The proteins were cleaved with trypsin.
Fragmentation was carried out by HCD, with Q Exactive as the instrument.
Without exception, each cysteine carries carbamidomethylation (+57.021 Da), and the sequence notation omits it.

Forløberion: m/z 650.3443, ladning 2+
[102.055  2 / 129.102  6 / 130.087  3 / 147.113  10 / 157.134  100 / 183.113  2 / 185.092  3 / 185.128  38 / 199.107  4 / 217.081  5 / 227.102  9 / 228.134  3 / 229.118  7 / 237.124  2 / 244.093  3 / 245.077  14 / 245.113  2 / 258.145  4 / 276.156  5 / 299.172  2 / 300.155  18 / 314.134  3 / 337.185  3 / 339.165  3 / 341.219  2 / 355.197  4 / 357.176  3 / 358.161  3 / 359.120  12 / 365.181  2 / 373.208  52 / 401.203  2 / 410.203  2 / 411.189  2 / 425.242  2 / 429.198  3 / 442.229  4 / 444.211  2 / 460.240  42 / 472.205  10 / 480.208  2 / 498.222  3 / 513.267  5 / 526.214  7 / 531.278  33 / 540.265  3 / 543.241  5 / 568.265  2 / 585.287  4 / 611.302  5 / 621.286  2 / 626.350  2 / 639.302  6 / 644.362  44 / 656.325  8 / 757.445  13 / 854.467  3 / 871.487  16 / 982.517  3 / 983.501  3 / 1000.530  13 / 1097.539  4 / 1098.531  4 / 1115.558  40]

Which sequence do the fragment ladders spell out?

With m/z 650.3443 and charge 2+, the precursor has a neutral mass of 1298.674 Da.

Reading the y ions from the C-terminus, with water plus a proton (19.018) as the start:
y1 147.113: +128.095 = K
y2 276.156: +129.043 = E
y3 373.208: +97.052 = P
y4 460.240: +87.032 = S
y5 531.278: +71.038 = A
y6 644.362: +113.084 = L/I
y7 757.445: +113.083 = L/I
y8 871.487: +114.042 = N
y9 1000.530: +129.043 = E
y10 1115.558: +115.028 = D
Beyond the last y ion, up to the whole peptide (MH+): 184.12 = possibly A + L/I

Stepping through the b ions from the N-terminus, beginning from a proton (1.007):
b2 185.128: +184.121 = possibly A + L/I
b3 300.155: +115.027 = D
b4 429.198: +129.043 = E
b5 543.241: +114.043 = N
b6 656.325: +113.084 = L/I

Sequence with mass gaps: <gap 184.121>DENLLASPEK. Read L as L or I.

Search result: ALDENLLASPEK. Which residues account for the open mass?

AL accounts for the 184.121 gap (calc. 184.121).
Its calculated mass is 1298.672 Da, and the precursor gives 1298.674.

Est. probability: 99%
Annotated peaks: imm E at 102.06, y1-H2O+ at 129.10, y1-NH3+ at 130.09, y1+ at 147.11, a2+ at 157.13, internal-SP at 185.09, b2+ at 185.13, internal-PE-CO at 199.11, internal-DE-CO at 217.08, internal-PE at 227.10, internal-NL at 228.13, internal-LD at 229.12, internal-EN at 244.09, internal-DE at 245.08, y2-H2O+ at 258.15, y2+ at 276.16, b3+ at 300.16, internal-SPE at 314.13, internal-ENL-H2O at 339.17, internal-NLL at 341.22, y3-H2O+ at 355.20, internal-ENL at 357.18, internal-LDE at 358.16, internal-DEN at 359.12, y3+ at 373.21, a4+ at 401.20, b4-H2O+ at 411.19, b4+ at 429.20, y4-H2O+ at 442.23, y4+ at 460.24, internal-LDEN at 472.21, y5-H2O+ at 513.27, b5-NH3+ at 526.21, y5+ at 531.28, b5+ at 543.24, y6-H2O+ at 626.35, b6-NH3+ at 639.30, y6+ at 644.36, b6+ at 656.33, y7+ at 757.45, y8-NH3+ at 854.47, y8+ at 871.49, y9-H2O+ at 982.52, y9-NH3+ at 983.50, y9+ at 1000.53, y10-H2O+ at 1097.54, y10-NH3+ at 1098.53, y10+ at 1115.56